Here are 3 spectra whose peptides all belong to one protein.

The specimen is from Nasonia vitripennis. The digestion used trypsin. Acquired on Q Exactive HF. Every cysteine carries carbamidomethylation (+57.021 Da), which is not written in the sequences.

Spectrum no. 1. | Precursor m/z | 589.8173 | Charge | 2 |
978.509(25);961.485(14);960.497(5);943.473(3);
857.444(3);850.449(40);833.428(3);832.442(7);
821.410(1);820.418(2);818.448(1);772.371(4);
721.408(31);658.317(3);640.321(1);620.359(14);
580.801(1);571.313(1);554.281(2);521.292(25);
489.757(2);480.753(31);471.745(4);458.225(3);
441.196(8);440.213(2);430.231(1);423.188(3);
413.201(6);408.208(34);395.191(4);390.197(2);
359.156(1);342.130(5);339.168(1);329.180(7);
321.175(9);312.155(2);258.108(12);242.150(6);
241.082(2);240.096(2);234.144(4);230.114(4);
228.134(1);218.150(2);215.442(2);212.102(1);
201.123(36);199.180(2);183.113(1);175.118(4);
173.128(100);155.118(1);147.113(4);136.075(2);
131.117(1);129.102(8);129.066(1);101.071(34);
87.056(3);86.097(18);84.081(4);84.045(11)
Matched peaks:
y1: 147.11
y2: 234.14
y3: 321.18
y4: 408.21
y5: 521.29
y6: 620.36
y7: 721.41
y8: 850.45
y9: 978.51
y9++: 489.76
b2: 201.12
b3: 329.18
b4: 458.23
y1-H2O: 129.10
y4-H2O: 390.20
y8-H2O: 832.44
y8-NH3: 833.43
y9-H2O: 960.50
y9-NH3: 961.49
y9-H2O++: 480.75
b2-H2O: 183.11
b3-NH3: 312.16
b4-H2O: 440.21
b4-NH3: 441.20
a2: 173.13
a4: 430.23
int(QE-CO): 230.11
int(QE-H2O): 240.10
int(LQ): 242.15
int(QE): 258.11
int(QET): 359.16
E-H2O immonium: 84.05
K-NH3 immonium: 84.08
L/I immonium: 86.10
Q immonium: 101.07
Call: SLQETVISSSK
ID confidence: 99%

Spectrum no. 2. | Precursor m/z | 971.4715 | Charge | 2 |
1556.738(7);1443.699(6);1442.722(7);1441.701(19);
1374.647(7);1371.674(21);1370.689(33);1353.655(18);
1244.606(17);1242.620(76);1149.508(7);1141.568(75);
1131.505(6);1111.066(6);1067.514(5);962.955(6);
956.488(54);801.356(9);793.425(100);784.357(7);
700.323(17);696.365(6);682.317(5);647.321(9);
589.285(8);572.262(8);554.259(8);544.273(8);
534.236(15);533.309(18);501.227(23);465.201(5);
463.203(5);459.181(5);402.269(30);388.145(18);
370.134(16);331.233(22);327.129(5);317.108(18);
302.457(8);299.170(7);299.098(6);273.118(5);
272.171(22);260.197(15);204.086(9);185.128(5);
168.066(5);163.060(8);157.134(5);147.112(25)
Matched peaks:
y1: 147.11
y2: 260.20
y3: 331.23
y4: 402.27
y5: 533.31
y6: 696.37
y7: 793.43
y8: 956.49
y10: 1141.57
y11: 1242.62
y12: 1370.69
y13: 1441.70
y14: 1556.74
b2: 185.13
b4: 299.17
b6: 501.23
b7: 572.26
b8: 700.32
b12: 1149.51
y9-NH3: 1067.51
y12-NH3: 1353.66
b7-H2O: 554.26
b8-H2O: 682.32
b9-NH3: 784.36
b12-H2O: 1131.51
a2: 157.13
a7: 544.27
p-NH3++: 962.96
int(AGGS): 273.12
int(GGSD): 317.11
int(PYMAA): 534.24
int(PYMAAI): 647.32
Call: LAGGSDAQTGQYPYMAAIK
ID confidence: 99%

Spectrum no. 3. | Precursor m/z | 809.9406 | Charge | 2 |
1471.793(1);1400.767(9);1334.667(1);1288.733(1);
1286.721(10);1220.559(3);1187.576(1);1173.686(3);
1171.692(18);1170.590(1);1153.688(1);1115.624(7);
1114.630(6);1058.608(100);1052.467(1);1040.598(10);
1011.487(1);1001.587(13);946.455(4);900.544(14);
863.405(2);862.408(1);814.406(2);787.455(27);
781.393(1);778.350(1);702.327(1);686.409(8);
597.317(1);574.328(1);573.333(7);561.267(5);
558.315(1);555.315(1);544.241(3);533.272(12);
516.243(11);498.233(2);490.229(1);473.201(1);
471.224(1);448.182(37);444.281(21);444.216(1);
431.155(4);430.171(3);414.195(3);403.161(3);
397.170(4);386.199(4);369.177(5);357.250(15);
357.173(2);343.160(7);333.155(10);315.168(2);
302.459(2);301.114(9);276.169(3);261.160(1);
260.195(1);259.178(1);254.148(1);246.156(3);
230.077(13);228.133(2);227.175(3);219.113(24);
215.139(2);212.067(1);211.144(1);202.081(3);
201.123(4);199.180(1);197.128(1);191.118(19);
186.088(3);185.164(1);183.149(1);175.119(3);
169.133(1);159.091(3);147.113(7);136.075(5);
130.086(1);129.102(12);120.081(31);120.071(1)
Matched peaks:
y1: 147.11
y2: 260.20
y3: 357.25
y4: 444.28
y6: 686.41
y7: 787.46
y8: 900.54
y9: 1001.59
y10: 1058.61
y11: 1171.69
y12: 1286.72
y13: 1400.77
y14: 1471.79
b2: 219.11
b3: 333.16
b4: 448.18
b5: 561.27
y1-H2O: 129.10
y1-NH3: 130.09
y5-H2O: 555.32
y10-H2O: 1040.60
y11-H2O: 1153.69
b4-H2O: 430.17
b4-NH3: 431.16
b5-NH3: 544.24
b8-H2O: 814.41
a2: 191.12
a5: 533.27
int(PI-CO): 183.15
int(AN): 186.09
int(TI-H2O): 197.13
int(ND-CO): 202.08
int(PI): 211.14
int(TI): 215.14
int(ND): 230.08
int(AND): 301.11
int(NDI): 343.16
int(ANDI): 414.20
F immonium: 120.08
Call: FANDIGTITLESPIK
ID confidence: 99%

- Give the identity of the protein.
  Peptidase S1 domain-containing protein (100114610, A0A7M7IQW6).

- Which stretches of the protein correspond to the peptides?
  LAGGSDAQTGQYPYMAAIK (27-45), FANDIGTITLESPIK (119-133), SLQETVISSSK (175-185).

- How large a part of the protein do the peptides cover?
  covered=45; length=262 residues; coverage=17%